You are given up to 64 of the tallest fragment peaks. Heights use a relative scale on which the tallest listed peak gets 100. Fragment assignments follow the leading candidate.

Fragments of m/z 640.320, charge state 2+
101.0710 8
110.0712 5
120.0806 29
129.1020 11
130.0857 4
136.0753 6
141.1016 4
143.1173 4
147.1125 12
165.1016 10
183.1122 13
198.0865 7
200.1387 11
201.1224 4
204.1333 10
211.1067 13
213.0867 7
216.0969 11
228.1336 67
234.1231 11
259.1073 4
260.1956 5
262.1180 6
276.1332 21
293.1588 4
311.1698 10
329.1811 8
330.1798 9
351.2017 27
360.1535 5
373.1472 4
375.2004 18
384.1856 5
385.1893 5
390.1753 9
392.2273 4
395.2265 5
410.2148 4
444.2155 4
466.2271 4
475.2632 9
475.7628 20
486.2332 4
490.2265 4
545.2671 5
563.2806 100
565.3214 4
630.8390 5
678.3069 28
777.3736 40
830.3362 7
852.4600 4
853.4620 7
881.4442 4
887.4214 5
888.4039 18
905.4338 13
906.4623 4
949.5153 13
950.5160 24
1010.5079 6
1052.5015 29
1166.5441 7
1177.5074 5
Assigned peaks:
101.0710	Q immonium
120.0806	F immonium
129.1020	y1-H2O
130.0857	y1-NH3
147.1125	y1
200.1387	a2
204.1333	y2
211.1067	b2-NH3
213.0867	internal-DP
228.1336	b2
234.1231	internal-NF-CO
262.1180	internal-NF
276.1332	internal-FQ
351.2017	y3
360.1535	internal-PDF
375.2004	b3
390.1753	internal-NFQ
444.2155	y8-H2O++
466.2271	y4
486.2332	b4-NH3
490.2265	internal-FQVD
545.2671	y5-H2O
563.2806	y5
678.3069	y6
777.3736	y7
887.4214	y8-H2O
888.4039	y8-NH3
905.4338	y8
1052.5015	y9
1166.5441	y10
Suggested sequence: INFQVDPDFGK [confident]
Modifications: none | Theoretical neutral mass: 1278.6245 Da | Matched intensity: 69% | Cleavages seen: 10 of 10 | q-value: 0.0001 | Order not shown by the fragments: none

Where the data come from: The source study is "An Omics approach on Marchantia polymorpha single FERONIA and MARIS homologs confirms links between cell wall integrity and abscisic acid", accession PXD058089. Sample species: Marchantia polymorpha. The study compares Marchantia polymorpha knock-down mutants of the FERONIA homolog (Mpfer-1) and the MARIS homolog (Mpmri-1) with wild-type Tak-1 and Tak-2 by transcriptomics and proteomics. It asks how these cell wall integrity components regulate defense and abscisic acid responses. Sample details: run type: fraction series; material: thallus with rhizoids; pooled conditions: Tak-1, Tak-2, Mpfer-1, Mpmri-1; extract: strong cation exchange fractionation; fraction: SCX fraction 5. Enzymatic digestion was performed using trypsin. Recorded with HCD fragmentation (instrument: Q Exactive Plus).